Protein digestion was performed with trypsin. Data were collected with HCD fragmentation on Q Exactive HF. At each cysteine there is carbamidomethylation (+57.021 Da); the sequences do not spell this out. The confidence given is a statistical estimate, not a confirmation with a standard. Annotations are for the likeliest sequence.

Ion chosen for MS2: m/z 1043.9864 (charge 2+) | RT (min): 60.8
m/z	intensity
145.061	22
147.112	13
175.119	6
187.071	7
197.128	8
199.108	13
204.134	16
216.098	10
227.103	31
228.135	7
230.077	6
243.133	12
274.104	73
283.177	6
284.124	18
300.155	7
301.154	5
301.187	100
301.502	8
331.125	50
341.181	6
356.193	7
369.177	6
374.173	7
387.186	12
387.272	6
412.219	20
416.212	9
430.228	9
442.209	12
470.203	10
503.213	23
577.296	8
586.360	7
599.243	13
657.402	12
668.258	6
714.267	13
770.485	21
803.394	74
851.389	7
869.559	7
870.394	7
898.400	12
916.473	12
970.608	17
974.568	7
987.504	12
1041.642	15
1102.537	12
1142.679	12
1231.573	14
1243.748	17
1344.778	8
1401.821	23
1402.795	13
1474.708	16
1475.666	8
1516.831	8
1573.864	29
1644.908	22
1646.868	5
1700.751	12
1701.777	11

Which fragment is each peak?
ion	m/z
y3	301.187
y7	803.394
b3	274.104
int. PE	227.103
int. PEFE	503.213
b2	145.061
y4-H2O	412.219
int. PEG	284.124
y13	1474.708
y2	204.134
y11	1231.573
int. PE-CO	199.108
int. PEGWE	599.243
y1	147.112
int. PEGWED	714.267
b4	387.186
y10	1102.537
int. EL	243.133
y9	987.504
y15	1700.751
y8	916.473
int. PEGW	470.203
y4	430.228
y5	577.296
int. GE	187.071
int. PEF	374.173
int. GEL	300.155
b4-H2O	369.177
y3-H2O	283.177

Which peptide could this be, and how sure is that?
SGELPEGWEDALPEFEPGK (prob. 99%)
Further peaks fit a co-eluting peptide: TNDIAGDGTTTATVLAQALVR (2+), giving y1 175.119, b2 216.098, b3 331.125, y3 387.272, y6 657.402, y7 770.485, y8 869.559, y9 970.608, y10 1041.642, y11 1142.679, y13 1344.778, y15 1516.831